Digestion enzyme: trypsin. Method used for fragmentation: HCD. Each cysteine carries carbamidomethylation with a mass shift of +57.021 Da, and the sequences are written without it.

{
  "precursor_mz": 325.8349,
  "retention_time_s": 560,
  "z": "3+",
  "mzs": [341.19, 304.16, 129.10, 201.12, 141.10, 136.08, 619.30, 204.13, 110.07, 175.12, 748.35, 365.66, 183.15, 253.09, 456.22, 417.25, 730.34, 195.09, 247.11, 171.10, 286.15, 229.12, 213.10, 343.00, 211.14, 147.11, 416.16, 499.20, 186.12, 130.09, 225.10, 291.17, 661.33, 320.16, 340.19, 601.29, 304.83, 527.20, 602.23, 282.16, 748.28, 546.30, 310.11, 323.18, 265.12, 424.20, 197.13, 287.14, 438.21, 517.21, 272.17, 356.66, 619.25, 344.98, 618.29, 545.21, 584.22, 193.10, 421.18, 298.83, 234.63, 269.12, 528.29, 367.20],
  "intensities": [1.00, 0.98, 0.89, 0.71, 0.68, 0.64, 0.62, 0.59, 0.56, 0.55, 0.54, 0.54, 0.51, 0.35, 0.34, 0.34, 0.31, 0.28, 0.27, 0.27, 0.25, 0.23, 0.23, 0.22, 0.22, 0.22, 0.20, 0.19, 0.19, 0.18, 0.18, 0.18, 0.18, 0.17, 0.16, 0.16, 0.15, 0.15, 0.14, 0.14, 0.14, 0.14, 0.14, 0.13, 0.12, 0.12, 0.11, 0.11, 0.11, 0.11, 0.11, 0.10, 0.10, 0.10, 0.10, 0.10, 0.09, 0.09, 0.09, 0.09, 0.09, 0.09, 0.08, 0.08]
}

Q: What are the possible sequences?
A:
#1 KVEYDHGK | 99%

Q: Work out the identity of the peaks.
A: immonium H 110.07, y1-H2O 129.10, y1-NH3 130.09, immonium Y 136.08, y1 147.11, y3++ 171.10, y2-H2O 186.12, y2 204.13, b2-NH3 211.14, int(DHG) 310.11, precursor-NH3+++ 320.16, y3-H2O 323.18, b3-NH3 340.19, y3 341.19, y6-H2O++ 365.66, int(YDH) 416.16, y7++ 424.20, y4 456.22